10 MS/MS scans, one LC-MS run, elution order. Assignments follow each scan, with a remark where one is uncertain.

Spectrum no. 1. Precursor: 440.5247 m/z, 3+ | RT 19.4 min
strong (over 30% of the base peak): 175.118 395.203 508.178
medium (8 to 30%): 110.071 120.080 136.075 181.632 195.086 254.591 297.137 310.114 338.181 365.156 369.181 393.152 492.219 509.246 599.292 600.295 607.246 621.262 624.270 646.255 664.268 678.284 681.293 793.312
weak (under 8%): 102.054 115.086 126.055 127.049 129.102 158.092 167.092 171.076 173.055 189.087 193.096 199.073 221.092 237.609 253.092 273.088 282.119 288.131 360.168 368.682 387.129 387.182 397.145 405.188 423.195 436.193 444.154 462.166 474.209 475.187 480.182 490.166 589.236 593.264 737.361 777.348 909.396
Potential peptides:
1. ESGHDLGDNGYR - 0.99
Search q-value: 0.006
Identified fragments:
- y1, 175.118
- y2, 338.181
- y3, 395.203
- y4, 509.246
- y5, 624.270
- y6, 681.293
- y8, 909.396
- y1-NH3, 158.092
- y4-NH3, 492.219
- y5-NH3, 607.246
- y6-NH3, 664.268
- y7-NH3, 777.348
- b2-H2O, 199.073
- b4-H2O, 393.152
- b5-H2O, 508.178
- b5-H2O²⁺, 254.591
- b6-H2O, 621.262
- b7-H2O, 678.284
- b8-H2O, 793.312
- a1, 102.054
- a2, 189.087
- int(GH-CO), 167.092
- int(GD), 173.055
- int(GY-CO), 193.096
- int(GH), 195.086
- int(GY), 221.092
- int(HD), 253.092
- int(SGH), 282.119
- int(GHD), 310.114
- int(SGHD), 397.145
- int(GHDL), 423.195
- H immonium, 110.071
- Y immonium, 136.075

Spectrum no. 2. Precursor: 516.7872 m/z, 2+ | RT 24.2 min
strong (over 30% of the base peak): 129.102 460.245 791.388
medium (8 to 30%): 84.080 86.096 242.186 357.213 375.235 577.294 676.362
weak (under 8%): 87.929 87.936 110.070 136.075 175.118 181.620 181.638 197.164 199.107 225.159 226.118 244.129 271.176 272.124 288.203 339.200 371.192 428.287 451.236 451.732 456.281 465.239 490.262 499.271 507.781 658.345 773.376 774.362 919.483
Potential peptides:
1. LKDVSDSIR - 0.99
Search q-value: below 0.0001
Identified fragments:
- y1, 175.118
- y2, 288.203
- y3, 375.235
- y4, 490.262
- y5, 577.294
- y6, 676.362
- y7, 791.388
- y8, 919.483
- y8²⁺, 460.245
- b2, 242.186
- b3, 357.213
- b4, 456.281
- b6, 658.345
- y2-NH3, 271.176
- y7-H2O, 773.376
- y7-NH3, 774.362
- y8-H2O²⁺, 451.236
- y8-NH3²⁺, 451.732
- b2-NH3, 225.159
- b3-H2O, 339.200
- a4, 428.287
- precursor-H2O²⁺, 507.781
- int(KD), 244.129
- K-NH3 immonium, 84.080
- L/I immonium, 86.096

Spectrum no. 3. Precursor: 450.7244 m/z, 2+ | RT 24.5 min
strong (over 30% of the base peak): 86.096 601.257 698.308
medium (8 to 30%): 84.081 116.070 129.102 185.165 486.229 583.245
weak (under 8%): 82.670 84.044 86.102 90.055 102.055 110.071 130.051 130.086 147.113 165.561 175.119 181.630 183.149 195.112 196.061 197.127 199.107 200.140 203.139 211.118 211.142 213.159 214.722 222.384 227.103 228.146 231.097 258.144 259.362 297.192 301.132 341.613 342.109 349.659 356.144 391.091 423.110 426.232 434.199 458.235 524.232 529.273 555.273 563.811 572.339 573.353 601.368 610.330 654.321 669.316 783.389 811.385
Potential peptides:
1. AREEDPLA - 0.95
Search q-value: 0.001; Protein's organism: Arabidopsis thaliana
Identified fragments:
- y1, 90.055
- y2, 203.139
- b2, 228.146
- b4, 486.229
- b5, 601.257
- b5²⁺, 301.132
- b6, 698.308
- b6²⁺, 349.659
- b2-NH3, 211.118
- b5-H2O, 583.245
- a4, 458.235
- int(PL-CO), 183.149
- int(PL), 211.142
- E-H2O immonium, 84.044
- L/I immonium, 86.096
- E immonium, 102.055

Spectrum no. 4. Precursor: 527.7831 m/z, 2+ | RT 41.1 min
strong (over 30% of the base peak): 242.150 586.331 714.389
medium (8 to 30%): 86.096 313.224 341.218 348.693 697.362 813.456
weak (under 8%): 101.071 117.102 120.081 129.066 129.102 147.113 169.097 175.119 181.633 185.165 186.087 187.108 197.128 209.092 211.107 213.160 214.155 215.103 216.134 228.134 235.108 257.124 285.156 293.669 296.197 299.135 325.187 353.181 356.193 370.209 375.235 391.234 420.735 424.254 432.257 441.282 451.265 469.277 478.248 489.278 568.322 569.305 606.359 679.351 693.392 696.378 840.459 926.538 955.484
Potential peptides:
1. VDFSSKPFK - 0.90
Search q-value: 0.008
Identified fragments:
- y1, 147.113
- y3, 391.234
- y5, 606.359
- y6, 693.392
- y7, 840.459
- y7²⁺, 420.735
- y8, 955.484
- y8²⁺, 478.248
- b2, 215.103
- y1-H2O, 129.102
- a2, 187.108
- F immonium, 120.081

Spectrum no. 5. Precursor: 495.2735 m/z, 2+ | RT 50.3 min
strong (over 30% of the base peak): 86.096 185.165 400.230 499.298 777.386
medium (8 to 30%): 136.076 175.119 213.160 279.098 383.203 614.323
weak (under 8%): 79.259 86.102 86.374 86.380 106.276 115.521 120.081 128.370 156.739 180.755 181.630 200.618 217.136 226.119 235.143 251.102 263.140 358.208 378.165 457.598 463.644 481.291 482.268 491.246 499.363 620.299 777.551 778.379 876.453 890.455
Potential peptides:
1. LVYDVPGAR - 0.99
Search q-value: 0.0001
Identified fragments:
- y1, 175.119
- y4, 400.230
- y4²⁺, 200.618
- y5, 499.298
- y6, 614.323
- y7, 777.386
- y8, 876.453
- b2, 213.160
- b4, 491.246
- y4-NH3, 383.203
- y5-NH3, 482.268
- b3-H2O, 358.208
- a2, 185.165
- int(PGA), 226.119
- int(VY-CO), 235.143
- int(YD-CO), 251.102
- int(VY), 263.140
- int(YD), 279.098
- int(VYD), 378.165
- L/I immonium, 86.096
- Y immonium, 136.076

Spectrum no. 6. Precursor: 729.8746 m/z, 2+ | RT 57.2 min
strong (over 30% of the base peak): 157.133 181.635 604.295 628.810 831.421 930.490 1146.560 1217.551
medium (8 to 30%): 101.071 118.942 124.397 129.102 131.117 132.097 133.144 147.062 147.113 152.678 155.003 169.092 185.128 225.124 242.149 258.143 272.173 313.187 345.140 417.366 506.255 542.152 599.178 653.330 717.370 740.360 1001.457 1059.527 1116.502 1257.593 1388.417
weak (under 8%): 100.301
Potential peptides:
1. AIQSEVNLDDVQK - 0.99
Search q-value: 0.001; Protein's organism: Arabidopsis thaliana
Identified fragments:
- y1, 147.113
- y5, 604.295
- y6, 717.370
- y7, 831.421
- y8, 930.490
- y9, 1059.527
- y10, 1146.560
- b2, 185.128
- b3, 313.187
- y1-H2O, 129.102
- y2-NH3, 258.143
- y11-NH3, 1257.593
- y11-H2O²⁺, 628.810
- a2, 157.133
- int(IQ), 242.149
- int(QSE), 345.140
- Q immonium, 101.071

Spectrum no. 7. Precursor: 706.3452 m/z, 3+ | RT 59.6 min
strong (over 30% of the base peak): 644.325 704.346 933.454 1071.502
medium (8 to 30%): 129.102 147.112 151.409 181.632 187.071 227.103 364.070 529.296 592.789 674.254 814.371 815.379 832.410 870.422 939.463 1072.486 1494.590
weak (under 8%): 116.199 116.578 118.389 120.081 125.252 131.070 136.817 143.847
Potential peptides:
1. KEISADPESNITQGEEEIK - 0.90
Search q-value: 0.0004
Identified fragments:
- y1, 147.112
- y6, 704.346
- y7, 832.410
- y8, 933.454
- b5, 529.296
- b6, 644.325
- b8, 870.422
- b10, 1071.502
- b11²⁺, 592.789
- y1-H2O, 129.102
- y7-NH3, 815.379
- int(AD), 187.071
- int(PE), 227.103

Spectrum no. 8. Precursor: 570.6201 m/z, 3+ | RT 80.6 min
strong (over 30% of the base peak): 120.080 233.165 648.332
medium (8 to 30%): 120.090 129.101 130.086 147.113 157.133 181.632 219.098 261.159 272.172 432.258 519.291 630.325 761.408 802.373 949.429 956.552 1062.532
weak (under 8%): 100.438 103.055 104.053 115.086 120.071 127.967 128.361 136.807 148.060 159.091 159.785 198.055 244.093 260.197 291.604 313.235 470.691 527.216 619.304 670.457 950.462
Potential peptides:
1. KFPNEDAFLESGLSR - 0.90
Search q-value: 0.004
Identified fragments:
- y4, 432.258
- y5, 519.291
- y6, 648.332
- y7, 761.408
- b7, 802.373
- b8, 949.429
- b9, 1062.532
- y6-H2O, 630.325
- int(FL-CO), 233.165
- int(NE), 244.093
- int(FL), 261.159
- F immonium, 120.080

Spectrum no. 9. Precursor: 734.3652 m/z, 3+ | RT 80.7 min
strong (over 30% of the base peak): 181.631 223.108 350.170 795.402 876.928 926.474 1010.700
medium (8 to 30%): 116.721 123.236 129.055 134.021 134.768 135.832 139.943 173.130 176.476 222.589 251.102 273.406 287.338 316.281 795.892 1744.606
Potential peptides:
1. SYVVYPEEAPRPPSPDELR - 0.60
Identified fragments:
- y14²⁺, 795.402
- y15²⁺, 876.928
- y16²⁺, 926.474
- b2, 251.102
- b3, 350.170
- a2, 223.108

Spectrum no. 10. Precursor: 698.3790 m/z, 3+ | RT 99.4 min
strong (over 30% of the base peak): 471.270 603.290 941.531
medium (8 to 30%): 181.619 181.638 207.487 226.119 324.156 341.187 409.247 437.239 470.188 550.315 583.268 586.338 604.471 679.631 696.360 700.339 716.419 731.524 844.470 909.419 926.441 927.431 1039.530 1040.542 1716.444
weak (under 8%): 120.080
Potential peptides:
1. FVQNNPPELIPQEDLIVK - 0.90
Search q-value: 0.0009
Identified fragments:
- y6, 716.419
- y7, 844.470
- y8, 941.531
- y8²⁺, 471.270
- b5, 603.290
- b6, 700.339
- b8, 926.441
- b9, 1039.530
- b8-NH3, 909.419
- int(PQ), 226.119
- int(PPE), 324.156
- int(PPEL), 437.239
- int(PQED), 470.188
- int(PQEDL), 583.268
- int(PQEDLI), 696.360
- F immonium, 120.080

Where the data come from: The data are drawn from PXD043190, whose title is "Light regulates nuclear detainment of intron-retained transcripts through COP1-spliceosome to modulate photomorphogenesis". The origin of the sample is Arabidopsis thaliana. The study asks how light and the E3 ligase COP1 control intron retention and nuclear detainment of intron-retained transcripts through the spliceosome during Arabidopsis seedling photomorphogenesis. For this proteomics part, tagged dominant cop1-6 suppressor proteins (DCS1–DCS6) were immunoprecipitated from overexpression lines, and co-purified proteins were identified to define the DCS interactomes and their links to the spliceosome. Sample conditions: genotype: DCS1 overexpression (YFP tag); treatment: immunoprecipitation bait DCS1 (YFP tag). The digesting enzyme was trypsin. Spectra were recorded on Orbitrap Fusion using HCD fragmentation.